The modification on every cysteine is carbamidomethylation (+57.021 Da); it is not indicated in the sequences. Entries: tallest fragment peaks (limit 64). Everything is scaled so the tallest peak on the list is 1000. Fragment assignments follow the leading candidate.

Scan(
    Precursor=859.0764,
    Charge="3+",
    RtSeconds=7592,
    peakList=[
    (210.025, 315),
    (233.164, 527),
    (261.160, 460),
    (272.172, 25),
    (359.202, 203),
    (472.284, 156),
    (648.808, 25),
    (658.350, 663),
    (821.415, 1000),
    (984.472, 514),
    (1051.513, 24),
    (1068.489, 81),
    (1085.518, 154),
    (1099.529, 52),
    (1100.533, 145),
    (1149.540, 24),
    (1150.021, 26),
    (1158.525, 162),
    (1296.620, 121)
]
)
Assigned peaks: 272.172 -> y2 +PR, 359.202 -> y3 +S, 472.284 -> y4 +I, 658.350 -> y6 +GE, 821.415 -> y7 +Y, 984.472 -> y8 +Y, 1085.518 -> y9 +T, 1296.620 -> y11 +PN, 648.808 -> y11(2+), 261.160 -> b2 +IF, 1051.513 -> b9, 1068.489 -> y9-NH3, 1149.540 -> y21-NH3(2+), 233.164 -> a2
Top hit: IFYQGQKDAGNGPNTYYGEISPR
Estimated probability: 0.90
Modified residues: none | Formula: C115H167N31O37 | Calculated mass: 2574.2139 Da | Explained intensity: 85% | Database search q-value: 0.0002 | Source protein: Nucleoside-specific outer membrane channel protein Tsx (PP_4293, Q88F07) | Protein positions: 70-92 | Measured neutral mass: 2574.207 Da | Order taken from the database: I1-F2, Y3-A9, G10-G12, P13-N14, G18-E19, P22-R23

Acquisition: Origin (species): Pseudomonas putida KT2440. Recorded for this sample: strain: PaW85 (KT2440 isogenic); material: whole cells; genotype: truA deletion; medium: M9 glucose + casamino acids; time: mid-log phase. Proteins were proteolysed with trypsin. Spectrometer: LTQ Orbitrap XL.